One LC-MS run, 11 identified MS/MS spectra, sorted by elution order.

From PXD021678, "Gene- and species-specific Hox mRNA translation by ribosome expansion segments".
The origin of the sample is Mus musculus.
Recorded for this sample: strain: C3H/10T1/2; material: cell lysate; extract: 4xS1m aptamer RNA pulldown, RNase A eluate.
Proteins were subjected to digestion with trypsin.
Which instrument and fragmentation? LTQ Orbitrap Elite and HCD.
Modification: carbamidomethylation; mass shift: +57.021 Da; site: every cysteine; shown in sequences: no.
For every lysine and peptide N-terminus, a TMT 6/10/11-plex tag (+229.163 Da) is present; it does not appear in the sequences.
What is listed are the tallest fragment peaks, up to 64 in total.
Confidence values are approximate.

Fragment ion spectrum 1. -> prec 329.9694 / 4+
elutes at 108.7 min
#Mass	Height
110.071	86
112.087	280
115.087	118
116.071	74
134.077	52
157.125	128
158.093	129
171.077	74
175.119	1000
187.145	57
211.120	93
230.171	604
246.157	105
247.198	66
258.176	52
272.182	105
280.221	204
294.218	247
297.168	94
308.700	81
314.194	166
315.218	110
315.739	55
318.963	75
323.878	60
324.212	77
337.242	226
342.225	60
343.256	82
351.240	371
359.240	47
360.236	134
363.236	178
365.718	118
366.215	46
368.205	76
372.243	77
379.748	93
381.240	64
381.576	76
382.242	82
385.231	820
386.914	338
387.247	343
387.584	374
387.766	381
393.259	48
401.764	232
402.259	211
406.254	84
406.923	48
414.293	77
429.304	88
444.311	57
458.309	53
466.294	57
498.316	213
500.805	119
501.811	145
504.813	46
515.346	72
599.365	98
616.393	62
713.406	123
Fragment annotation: 112.087 is R-NH3 immonium, 158.093 is y1-NH3, 175.119 is y1, 230.171 is tag ion, 258.176 is y4++, 294.218 is b1++, 308.700 is y5++, 314.194 is y2-NH3, 351.240 is b2++, 365.718 is y6++, 385.231 is y3-NH3, 393.259 is b3-NH3++, 401.764 is b3++, 402.259 is y3, 458.309 is b4++, 498.316 is y4-NH3, 515.346 is y4, 599.365 is y5-NH3, 616.393 is y5, 713.406 is y6-NH3
Match: KNTLARR
Probability: 0.99
Modified residues: only the fixed ones
Formula: C51[13C]8H107N17[15N]2O14
Intensity explained: 50%
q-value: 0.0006
Residues whose order the peaks leave open: A5-R6

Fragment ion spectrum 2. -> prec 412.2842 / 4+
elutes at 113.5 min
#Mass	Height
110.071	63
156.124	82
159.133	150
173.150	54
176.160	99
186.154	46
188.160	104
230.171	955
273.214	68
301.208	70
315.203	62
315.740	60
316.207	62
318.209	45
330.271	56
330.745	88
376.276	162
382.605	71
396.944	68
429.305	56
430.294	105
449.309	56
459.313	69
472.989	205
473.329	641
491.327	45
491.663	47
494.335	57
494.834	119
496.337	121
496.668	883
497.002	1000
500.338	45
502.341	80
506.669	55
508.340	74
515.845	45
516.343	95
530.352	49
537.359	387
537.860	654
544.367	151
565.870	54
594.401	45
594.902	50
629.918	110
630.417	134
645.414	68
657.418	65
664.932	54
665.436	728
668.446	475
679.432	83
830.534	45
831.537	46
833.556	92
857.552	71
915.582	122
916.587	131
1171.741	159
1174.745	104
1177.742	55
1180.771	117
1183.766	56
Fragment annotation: 230.171 is tag ion, 273.214 is a1, 301.208 is b1, 376.276 is y1, 449.309 is y6+++, 459.313 is y4++, 473.329 is y2, 494.834 is y5++
Match: AKASKPK
Probability: 0.90
Modified residues: only the fixed ones
Formula: C64[13C]16H140N14[15N]4O17
Intensity explained: 21%
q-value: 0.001
Residues whose order the peaks leave open: S4-K5

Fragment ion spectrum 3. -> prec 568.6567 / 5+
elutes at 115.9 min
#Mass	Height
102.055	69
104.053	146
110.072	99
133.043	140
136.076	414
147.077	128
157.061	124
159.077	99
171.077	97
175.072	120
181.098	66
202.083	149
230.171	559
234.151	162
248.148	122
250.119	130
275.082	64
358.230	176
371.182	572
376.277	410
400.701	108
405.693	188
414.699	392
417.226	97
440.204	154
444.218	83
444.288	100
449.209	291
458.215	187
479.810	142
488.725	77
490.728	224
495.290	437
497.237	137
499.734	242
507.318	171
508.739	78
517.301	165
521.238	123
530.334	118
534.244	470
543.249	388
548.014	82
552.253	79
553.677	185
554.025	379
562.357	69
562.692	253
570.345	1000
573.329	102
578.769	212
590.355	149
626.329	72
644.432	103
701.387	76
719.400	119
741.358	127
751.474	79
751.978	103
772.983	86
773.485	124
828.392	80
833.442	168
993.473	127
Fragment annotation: 104.053 is M immonium, 110.072 is H immonium, 133.043 is C(cam) immonium, 136.076 is Y immonium, 147.077 is int. SS-CO, 157.061 is int. SS-H2O, 159.077 is int. SA, 175.072 is int. SS, 202.083 is int. SN, 230.171 is tag ion, 248.148 is b2++, 275.082 is int. CN, 358.230 is b1, 371.182 is b4++, 376.277 is y1, 405.693 is b5-H2O++, 414.699 is b5++, 449.209 is b6-H2O++, 458.215 is b6++, 495.290 is b2, 499.734 is b7-H2O++, 507.318 is y2, 508.739 is b7++, 543.249 is b8-H2O++, 552.253 is b8++, 578.769 is b9-H2O++, 590.355 is y3-CH4SO, 626.329 is b3, 741.358 is b4, 828.392 is b5
Match: QHMDSSTSAASSSNYCNQM(ox)MK
Probability: 0.95
Modified residues: oxidation on M19
Formula: C107[13C]8H185N31[15N]2O42S4
Intensity explained: 53%
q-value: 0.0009
Residues whose order the peaks leave open: A9-M19

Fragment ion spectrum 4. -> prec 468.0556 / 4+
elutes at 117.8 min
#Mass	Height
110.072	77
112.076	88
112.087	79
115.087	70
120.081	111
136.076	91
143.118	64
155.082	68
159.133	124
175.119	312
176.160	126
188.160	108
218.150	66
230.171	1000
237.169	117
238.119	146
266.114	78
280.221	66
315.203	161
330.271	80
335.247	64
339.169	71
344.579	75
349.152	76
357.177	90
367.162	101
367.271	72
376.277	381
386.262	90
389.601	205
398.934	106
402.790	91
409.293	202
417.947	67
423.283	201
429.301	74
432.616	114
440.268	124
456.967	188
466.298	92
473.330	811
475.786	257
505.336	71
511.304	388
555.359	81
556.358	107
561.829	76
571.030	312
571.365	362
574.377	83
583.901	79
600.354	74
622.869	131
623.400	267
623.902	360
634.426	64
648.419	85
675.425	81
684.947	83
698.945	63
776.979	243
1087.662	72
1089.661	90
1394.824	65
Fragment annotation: 136.076 is Y immonium, 230.171 is tag ion, 237.169 is y2++, 344.579 is b3+++, 376.277 is y1, 398.934 is b4+++, 432.616 is b5+++, 466.298 is b6+++, 473.330 is y2, 574.377 is y3, 648.419 is b5++, 675.425 is y4, 698.945 is b6++
Match: KKSYTTPK
Probability: 0.98
Modified residues: only the fixed ones
Formula: C75[13C]16H153N15[15N]4O21
Intensity explained: 32%
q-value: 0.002
Residues whose order the peaks leave open: K1-S3

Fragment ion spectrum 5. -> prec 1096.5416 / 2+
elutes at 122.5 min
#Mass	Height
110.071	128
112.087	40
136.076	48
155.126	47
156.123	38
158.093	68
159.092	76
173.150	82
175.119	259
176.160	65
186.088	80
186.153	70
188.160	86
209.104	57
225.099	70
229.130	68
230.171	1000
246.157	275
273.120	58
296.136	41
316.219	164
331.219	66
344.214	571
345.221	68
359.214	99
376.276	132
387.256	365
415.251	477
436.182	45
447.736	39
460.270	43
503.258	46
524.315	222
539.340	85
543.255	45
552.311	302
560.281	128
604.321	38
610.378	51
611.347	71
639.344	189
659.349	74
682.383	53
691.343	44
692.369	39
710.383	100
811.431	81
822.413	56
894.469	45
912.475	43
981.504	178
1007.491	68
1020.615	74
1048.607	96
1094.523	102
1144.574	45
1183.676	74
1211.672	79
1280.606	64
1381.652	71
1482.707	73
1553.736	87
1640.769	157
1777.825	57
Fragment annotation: 110.071 is H immonium, 112.087 is R-NH3 immonium, 136.076 is Y immonium, 158.093 is y1-NH3, 159.092 is W immonium, 175.119 is y1, 186.088 is int. GQ, 209.104 is int. AH, 225.099 is int. HS, 229.130 is y2-NH3, 230.171 is tag ion, 246.157 is y2, 273.120 is int. SGQ, 296.136 is int. AHS, 316.219 is a1, 344.214 is b1, 387.256 is a2, 415.251 is b2, 436.182 is int. SGQY, 503.258 is y5, 524.315 is a3, 543.255 is y6-NH3, 552.311 is b3, 560.281 is y6, 611.347 is a4, 639.344 is b4, 659.349 is y7, 682.383 is a5, 692.369 is b5-H2O, 710.383 is b5, 811.431 is b6, 822.413 is y8, 894.469 is b7-H2O, 912.475 is b7, 1007.491 is y10, 1094.523 is y11, 1280.606 is y12, 1381.652 is y13, 1482.707 is y14, 1553.736 is y15, 1640.769 is y16, 1777.825 is y17
Match: NAHSATTWSGQYVGGAEAR
Probability: 0.99
Modified residues: only the fixed ones
Formula: C91[13C]4H143N28[15N]O31
Intensity explained: 79%
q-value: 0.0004
Residues whose order the peaks leave open: G10-Q11, G15-E17
Likely co-fragmented peptide: ETGSSKYPNCAYK, charge 2, m/z 1096.59; its peaks: 376.276 is y1, 539.340 is y2, 610.378 is y3, 691.343 is b5, 981.504 is y6, 1048.607 is b6, 1144.574 is y7, 1211.672 is b7

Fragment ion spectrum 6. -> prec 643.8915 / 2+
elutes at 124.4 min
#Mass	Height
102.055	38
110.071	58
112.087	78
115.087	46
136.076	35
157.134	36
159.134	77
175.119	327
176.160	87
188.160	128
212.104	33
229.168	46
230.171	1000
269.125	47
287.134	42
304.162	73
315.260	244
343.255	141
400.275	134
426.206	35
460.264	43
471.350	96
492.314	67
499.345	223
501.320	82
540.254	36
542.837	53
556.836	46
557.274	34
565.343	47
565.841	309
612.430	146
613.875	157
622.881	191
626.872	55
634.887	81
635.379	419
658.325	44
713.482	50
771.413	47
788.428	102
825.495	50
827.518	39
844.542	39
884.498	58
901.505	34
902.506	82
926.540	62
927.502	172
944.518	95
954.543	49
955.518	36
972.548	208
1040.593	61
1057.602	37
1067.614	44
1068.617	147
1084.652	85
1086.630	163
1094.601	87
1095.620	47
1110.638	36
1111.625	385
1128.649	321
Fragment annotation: 102.055 is E immonium, 112.087 is R-NH3 immonium, 175.119 is y1, 230.171 is tag ion, 287.134 is y2-NH3, 304.162 is y2, 315.260 is a1, 343.255 is b1, 400.275 is b2, 460.264 is y3, 471.350 is a3, 492.314 is b7++, 499.345 is b3, 556.836 is b8++, 612.430 is b4, 634.887 is precursor-H2O++, 635.379 is precursor-NH3++, 658.325 is y5-NH3, 713.482 is b5, 771.413 is y6-NH3, 827.518 is b6, 927.502 is y8-NH3
Match: IGVITNRER
Probability: 0.99
Modified residues: only the fixed ones
Formula: C52[13C]4H100N17[15N]O16
Intensity explained: 48%
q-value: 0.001
Residues whose order the peaks leave open: none

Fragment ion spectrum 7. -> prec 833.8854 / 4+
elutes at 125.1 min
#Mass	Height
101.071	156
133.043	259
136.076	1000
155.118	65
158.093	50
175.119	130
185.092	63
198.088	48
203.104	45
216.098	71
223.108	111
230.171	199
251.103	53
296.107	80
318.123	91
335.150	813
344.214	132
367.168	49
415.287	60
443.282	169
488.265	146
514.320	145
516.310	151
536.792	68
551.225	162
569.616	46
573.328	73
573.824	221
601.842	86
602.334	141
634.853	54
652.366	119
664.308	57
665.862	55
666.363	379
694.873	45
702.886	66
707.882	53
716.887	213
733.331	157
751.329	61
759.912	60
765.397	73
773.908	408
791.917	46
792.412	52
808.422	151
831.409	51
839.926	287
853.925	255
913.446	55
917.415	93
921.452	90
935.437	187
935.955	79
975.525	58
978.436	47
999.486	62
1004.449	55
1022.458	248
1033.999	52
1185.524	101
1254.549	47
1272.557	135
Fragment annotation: 101.071 is Q immonium, 133.043 is C(cam) immonium, 136.076 is Y immonium, 158.093 is y1-NH3, 175.119 is y1, 198.088 is int. TN-H2O, 216.098 is int. TN, 223.108 is int. SY-CO, 230.171 is tag ion, 251.103 is int. SY, 318.123 is y2-NH3, 335.150 is y2, 344.214 is b1, 367.168 is y6-H2O++, 415.287 is a2, 443.282 is b2, 514.320 is b3, 516.310 is b5++, 551.225 is y4, 573.328 is b6++, 601.842 is b7++, 664.308 is y5, 707.882 is b9-NH3++, 733.331 is y6-H2O, 1022.458 is y9-CH4SO, 1033.999 is b14-NH3++, 1185.524 is y10-CH4SO, 1272.557 is y11-CH4SO
Match: NVACKNGQTNCYQSYSTM(ox)SITDCR
Probability: 0.99
Modified residues: oxidation on M18
Formula: C129[13C]8H220N38[15N]2O48S4
Intensity explained: 54%
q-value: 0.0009
Residues whose order the peaks leave open: C4-K5, Q8-S19, T21-D22

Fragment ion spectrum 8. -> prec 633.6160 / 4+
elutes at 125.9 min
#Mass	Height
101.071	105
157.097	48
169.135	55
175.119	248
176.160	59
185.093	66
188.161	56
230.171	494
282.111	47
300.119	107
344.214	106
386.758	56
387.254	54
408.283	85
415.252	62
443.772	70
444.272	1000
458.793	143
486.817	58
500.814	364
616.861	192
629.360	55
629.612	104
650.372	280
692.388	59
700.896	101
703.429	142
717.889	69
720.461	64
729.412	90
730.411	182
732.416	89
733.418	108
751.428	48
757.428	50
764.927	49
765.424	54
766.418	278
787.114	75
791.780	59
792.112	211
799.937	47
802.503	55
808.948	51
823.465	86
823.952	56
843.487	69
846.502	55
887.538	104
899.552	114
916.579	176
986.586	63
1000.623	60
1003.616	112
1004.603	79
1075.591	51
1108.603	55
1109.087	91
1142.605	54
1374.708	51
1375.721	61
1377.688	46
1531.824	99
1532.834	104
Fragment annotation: 101.071 is Q immonium, 157.097 is int. PS-CO, 175.119 is y1, 185.093 is int. PS, 230.171 is tag ion, 282.111 is int. PSD-H2O, 300.119 is int. PSD, 344.214 is b1, 386.758 is b3++, 387.254 is a2, 415.252 is b2, 444.272 is b4++, 458.793 is y6++, 500.814 is b5++, 616.861 is y9++, 629.360 is precursor-NH3++++, 629.612 is precursor-NH3++++ iso1, 650.372 is b8++, 692.388 is b9-NH3++, 700.896 is b9++, 703.429 is y4-NH3, 717.889 is y11++, 720.461 is y4, 764.927 is b10++, 765.424 is b10++ iso1, 766.418 is y12++, 802.503 is y5-NH3, 887.538 is b4, 899.552 is y6-NH3, 916.579 is y6, 986.586 is y7-NH3, 1000.623 is b5, 1003.616 is y7, 1531.824 is y12, 1532.834 is y12 iso1
Match: NAKDIPSDTQSPVSTKR
Probability: 0.99
Modified residues: only the fixed ones
Formula: C100[13C]12H190N27[15N]3O35
Intensity explained: 71%
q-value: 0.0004
Residues whose order the peaks leave open: S7-D8, P12-V13, S14-K16

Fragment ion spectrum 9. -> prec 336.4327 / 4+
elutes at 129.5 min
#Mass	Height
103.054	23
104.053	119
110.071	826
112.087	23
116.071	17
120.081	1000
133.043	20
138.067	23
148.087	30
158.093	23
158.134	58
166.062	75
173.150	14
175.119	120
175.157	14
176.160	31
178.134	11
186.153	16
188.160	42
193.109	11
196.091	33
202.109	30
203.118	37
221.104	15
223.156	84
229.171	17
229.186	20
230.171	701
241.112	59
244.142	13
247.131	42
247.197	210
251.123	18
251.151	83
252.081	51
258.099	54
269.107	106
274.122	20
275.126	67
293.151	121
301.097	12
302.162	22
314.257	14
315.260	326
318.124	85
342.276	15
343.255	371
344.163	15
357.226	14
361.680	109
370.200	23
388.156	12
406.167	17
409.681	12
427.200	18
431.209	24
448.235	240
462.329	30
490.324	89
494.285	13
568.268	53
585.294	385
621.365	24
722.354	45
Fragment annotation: 104.053 is M immonium, 110.071 is H immonium, 112.087 is R-NH3 immonium, 120.081 is F immonium, 133.043 is C(cam) immonium, 158.093 is y1-NH3, 175.119 is y1, 223.156 is int. HL-CO, 230.171 is tag ion, 241.112 is int. MH-CO, 247.131 is int. HH-CO, 251.151 is int. HL, 269.107 is int. MH, 274.122 is int. LC, 275.126 is int. HH, 293.151 is y4++, 315.260 is a1, 318.124 is y2-NH3, 343.255 is b1, 361.680 is y5++, 406.167 is int. MHH, 427.200 is y6++, 431.209 is y3-NH3, 448.235 is y3, 462.329 is a2, 490.324 is b2, 568.268 is y4-NH3, 585.294 is y4, 621.365 is b3, 722.354 is y5
Match: IFMHHLCR
Probability: 0.99
Modified residues: only the fixed ones
Formula: C57[13C]4H96N17[15N]O12S2
Intensity explained: 84%
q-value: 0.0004
Residues whose order the peaks leave open: L6-C7

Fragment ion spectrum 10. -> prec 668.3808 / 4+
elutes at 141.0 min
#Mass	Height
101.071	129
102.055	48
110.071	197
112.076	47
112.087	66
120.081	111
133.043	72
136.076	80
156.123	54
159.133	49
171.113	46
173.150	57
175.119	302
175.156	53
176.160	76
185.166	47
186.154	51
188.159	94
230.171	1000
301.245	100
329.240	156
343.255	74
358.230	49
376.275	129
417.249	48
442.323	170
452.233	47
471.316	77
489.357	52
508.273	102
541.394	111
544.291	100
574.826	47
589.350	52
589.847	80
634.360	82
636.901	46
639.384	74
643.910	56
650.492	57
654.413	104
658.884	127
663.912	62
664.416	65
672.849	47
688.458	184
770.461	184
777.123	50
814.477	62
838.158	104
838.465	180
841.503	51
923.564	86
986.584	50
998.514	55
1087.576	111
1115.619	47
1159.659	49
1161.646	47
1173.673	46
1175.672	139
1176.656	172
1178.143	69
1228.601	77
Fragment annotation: 101.071 is Q immonium, 102.055 is E immonium, 112.087 is R-NH3 immonium, 175.119 is y1, 230.171 is tag ion, 301.245 is a1, 329.240 is b1, 417.249 is y3, 442.323 is b2, 508.273 is y8++, 541.394 is b3, 634.360 is y14+++, 663.912 is b8++, 664.416 is b8++ iso1, 672.849 is y11++, 770.461 is b5, 841.503 is b6, 998.514 is y8-NH3, 1175.672 is b17-NH3++, 1228.601 is y10-NH3
Match: VLVNDAQKVTEGQQERLER
Probability: 0.99
Modified residues: only the fixed ones
Formula: C108[13C]8H198N32[15N]2O37
Intensity explained: 46%
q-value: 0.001
Residues whose order the peaks leave open: N4-D5, Q7-K8, V9-E11, G12-R16, L17-E18

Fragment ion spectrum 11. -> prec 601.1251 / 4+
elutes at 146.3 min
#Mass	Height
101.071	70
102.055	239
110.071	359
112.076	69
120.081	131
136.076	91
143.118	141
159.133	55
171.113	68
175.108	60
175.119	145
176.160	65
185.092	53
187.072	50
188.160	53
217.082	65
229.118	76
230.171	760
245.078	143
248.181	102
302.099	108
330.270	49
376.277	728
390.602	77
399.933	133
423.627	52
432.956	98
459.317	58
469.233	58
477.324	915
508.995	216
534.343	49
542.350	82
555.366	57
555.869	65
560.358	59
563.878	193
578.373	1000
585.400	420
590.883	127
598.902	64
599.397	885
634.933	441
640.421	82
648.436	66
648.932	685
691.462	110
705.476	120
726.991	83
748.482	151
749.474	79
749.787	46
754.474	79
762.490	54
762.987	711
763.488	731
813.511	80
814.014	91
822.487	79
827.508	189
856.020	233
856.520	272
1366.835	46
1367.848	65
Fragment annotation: 101.071 is Q immonium, 102.055 is E immonium, 143.118 is int. AV-CO, 171.113 is int. AV, 187.072 is int. EG, 217.082 is int. DE-CO, 229.118 is int. ID, 230.171 is tag ion, 245.078 is int. DE, 302.099 is int. DEG, 376.277 is y1, 399.933 is b7+++, 432.956 is b8+++, 459.317 is y2-H2O, 477.324 is y2, 508.995 is b10+++, 555.366 is b6-NH3++, 555.869 is b6-NH3++ iso1, 560.358 is y3-H2O, 563.878 is b6++, 578.373 is y3, 590.883 is b7-NH3++, 599.397 is b7++, 640.421 is b8-NH3++, 648.932 is b8++, 691.462 is y4, 705.476 is b9++, 748.482 is y5, 754.474 is b10-NH3++, 762.987 is b10++, 763.488 is b10++ iso1, 827.508 is b11++, 856.020 is b12++, 856.520 is b12++ iso1
Match: KRQVVGAVIDEGLTTK
Probability: 0.99
Modified residues: only the fixed ones
Formula: C98[13C]12H192N25[15N]3O30
Intensity explained: 75%
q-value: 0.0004
Residues whose order the peaks leave open: K1-G6